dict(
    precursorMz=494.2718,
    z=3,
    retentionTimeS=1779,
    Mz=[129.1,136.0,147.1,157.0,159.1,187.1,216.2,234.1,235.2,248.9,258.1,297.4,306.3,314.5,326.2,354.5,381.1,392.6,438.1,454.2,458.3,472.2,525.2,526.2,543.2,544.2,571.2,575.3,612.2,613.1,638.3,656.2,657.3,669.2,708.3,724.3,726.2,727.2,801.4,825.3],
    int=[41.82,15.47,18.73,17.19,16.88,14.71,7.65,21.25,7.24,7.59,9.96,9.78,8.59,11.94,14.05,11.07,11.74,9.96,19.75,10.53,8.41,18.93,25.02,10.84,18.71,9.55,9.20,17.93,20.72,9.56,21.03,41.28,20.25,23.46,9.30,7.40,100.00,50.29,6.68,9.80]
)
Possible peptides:
  ALKETLVGGSSGFSK: 99%
Modified residues: none; Elemental formula: C65H109N17O22; Mass error: +0.2 ppm; Backbone bonds with an ion: 10 of 14; Neutral mass: 1479.794 Da; Residues whose order the peaks leave open: A1-T5
Assigned peaks: y8 = 726.2, y8 isotope = 727.2, y1-H2O = 129.1, b6 = 656.2, y5 = 525.2, y7 = 669.2, y2 = 234.1, b6-H2O = 638.3, y6 = 612.2, b6 isotope = 657.3, y4 = 438.1, y1 = 147.1, b5 = 543.2, a2 or b3 2+ = 157.0, y7-H2O 2+ = 326.2, y3 = 381.1, y9 = 825.3, y6 isotope = 613.1, y8-H2O = 708.3, y2-H2O = 216.2

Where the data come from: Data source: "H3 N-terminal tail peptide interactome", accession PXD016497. The sample analysed here came from Xenopus laevis. The study asks why the histone variant H3.3, and in particular its serine 31, is required for Xenopus gastrulation. Biotinylated H3.3 N-terminal tail peptides (wild type, S31A, phospho-mimic S31D) were used as baits in pull-downs from interphase or mitotic Xenopus egg extracts to identify proteins attracted or repelled by the S31 change. Sample conditions: material: egg extract; extract: biotinylated H3.3 N-terminal tail peptide pull-down, streptavidin beads. Enzymatic digestion was performed using trypsin. Instrument: Orbitrap Fusion (fragmentation by HCD). The fragment scans are low resolution (about ±0.5 m/z).